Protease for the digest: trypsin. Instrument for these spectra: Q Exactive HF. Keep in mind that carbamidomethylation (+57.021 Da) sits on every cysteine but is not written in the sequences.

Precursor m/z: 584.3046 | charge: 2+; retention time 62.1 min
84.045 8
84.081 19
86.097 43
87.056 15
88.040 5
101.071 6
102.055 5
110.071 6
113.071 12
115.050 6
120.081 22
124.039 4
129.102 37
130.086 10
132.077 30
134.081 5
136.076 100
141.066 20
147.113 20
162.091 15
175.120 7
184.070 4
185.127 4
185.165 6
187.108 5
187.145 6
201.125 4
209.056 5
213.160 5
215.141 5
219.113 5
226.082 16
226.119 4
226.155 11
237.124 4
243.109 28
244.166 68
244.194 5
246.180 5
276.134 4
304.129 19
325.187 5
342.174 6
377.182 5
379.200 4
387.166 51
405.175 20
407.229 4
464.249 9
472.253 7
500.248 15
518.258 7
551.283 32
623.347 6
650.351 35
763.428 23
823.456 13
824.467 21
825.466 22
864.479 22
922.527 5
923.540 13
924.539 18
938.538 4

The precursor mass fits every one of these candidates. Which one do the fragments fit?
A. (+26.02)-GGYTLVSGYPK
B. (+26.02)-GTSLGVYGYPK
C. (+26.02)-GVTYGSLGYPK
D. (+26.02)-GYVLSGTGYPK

Candidate A, (+26.02)-GGYTLVSGYPK. The counts of b and y ions that match are 13 for A, 5 for B, 5 for C and 5 for D.

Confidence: fairly high, 90%
Peaks accounted for: 84.045 (b1), 84.081 (imm(K-NH3)), 86.097 (imm(L/I)), 113.071 (a2), 129.102 (y1-H2O), 130.086 (y1-NH3), 136.076 (imm(Y)), 141.066 (b2), 147.113 (y1), 185.165 (int(LV-CO)), 187.108 (int(VS)), 187.145 (int(TL-CO)), 213.160 (int(LV)), 215.141 (int(TL)), 226.155 (y2-H2O), 244.166 (y2), 276.134 (a3), 304.129 (b3), 377.182 (a4), 387.166 (b4-H2O), 405.175 (b4), 407.229 (y3), 464.249 (y4), 500.248 (b5-H2O), 518.258 (b5), 551.283 (y5), 650.351 (y6), 763.428 (y7), 864.479 (y8)